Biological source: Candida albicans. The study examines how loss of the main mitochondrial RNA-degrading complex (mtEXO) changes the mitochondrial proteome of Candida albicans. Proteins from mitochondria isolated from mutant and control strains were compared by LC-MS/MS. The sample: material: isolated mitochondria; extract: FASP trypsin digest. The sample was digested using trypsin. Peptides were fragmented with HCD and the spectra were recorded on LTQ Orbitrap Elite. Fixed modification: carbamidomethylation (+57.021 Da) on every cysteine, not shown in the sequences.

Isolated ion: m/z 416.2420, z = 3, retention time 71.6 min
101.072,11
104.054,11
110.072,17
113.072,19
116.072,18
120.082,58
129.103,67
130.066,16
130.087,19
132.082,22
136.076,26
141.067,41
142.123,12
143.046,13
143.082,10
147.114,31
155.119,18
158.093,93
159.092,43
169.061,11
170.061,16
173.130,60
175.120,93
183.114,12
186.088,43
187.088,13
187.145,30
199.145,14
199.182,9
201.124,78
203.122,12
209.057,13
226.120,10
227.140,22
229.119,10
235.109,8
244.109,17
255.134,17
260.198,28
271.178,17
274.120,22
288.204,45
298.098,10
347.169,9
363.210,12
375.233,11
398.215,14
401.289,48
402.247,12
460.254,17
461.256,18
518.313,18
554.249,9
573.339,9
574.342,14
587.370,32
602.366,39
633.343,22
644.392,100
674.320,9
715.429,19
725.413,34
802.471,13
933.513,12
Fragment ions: {"y1 +K": 147.11, "y2 +L": 260.20, "y7": 802.47, "y8 +M": 933.51, "y1-H2O": 129.10, "y1-NH3": 130.09, "a2": 187.15, "immonium M": 104.05}
First choice: LTVMADKIDLK (0.90)
Modified residues: none
Formula: C55H99N13O17S
Calculated monoisotopic mass: 1245.7003 Da
Precursor mass error: +3.1 ppm
Source protein: Sphingolipid C9-methyltransferase (MTS1, Q5APD4)
Location: 244-254
Observed mass: 1245.704 Da
Order not shown by the fragments: L1-V3, A5-D9
Another precursor seems to contribute: NAGWLLR (2+), giving y1 175.12, b2 186.09, y2 288.20, y3 401.29, y4 587.37, y5 644.39, y6 715.43